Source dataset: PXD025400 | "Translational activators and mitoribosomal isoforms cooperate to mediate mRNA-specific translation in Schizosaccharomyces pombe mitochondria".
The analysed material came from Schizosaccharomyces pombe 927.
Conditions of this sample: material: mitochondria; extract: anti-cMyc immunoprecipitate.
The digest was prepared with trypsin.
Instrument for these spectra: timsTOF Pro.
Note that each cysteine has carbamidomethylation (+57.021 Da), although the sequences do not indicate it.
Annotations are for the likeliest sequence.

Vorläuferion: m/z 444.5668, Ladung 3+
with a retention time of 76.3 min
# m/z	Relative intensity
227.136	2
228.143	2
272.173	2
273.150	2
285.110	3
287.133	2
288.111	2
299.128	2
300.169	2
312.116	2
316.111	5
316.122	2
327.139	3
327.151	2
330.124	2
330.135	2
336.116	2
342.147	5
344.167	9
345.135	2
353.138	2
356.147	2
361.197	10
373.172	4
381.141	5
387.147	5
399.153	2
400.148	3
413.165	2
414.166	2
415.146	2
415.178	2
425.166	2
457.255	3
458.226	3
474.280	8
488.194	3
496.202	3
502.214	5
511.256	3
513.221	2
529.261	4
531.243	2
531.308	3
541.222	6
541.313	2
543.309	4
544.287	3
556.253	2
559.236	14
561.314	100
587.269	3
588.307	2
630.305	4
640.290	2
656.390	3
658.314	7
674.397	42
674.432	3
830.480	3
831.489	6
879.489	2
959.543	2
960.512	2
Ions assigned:
ion	m/z
y2 +WR	361.197
y3 +L	474.280
y4 +S	561.314
y5 +I	674.397
y7 +GV	830.480
b4	373.172
b5 +E	502.214
b6 +G	559.236
y2-NH3	344.167
y3-NH3	457.255
y4-NH3	544.287
y5-H2O	656.390
b6-H2O	541.222
b7-H2O	640.290
a6	531.243
int LW	300.169
int EEG	316.111
Proposed peptide: TAAEEGVISLWR
P(correct): 0.99
Next best: none in contention
Monoisotopic mass: 1330.6881 Da; Share of listed intensity explained: 65%; Bonds covered: 7 of 11; Protein match: ADP,ATP carrier protein (anc1, Q09188); Protein positions: 81-92; Protein's organism: Schizosaccharomyces pombe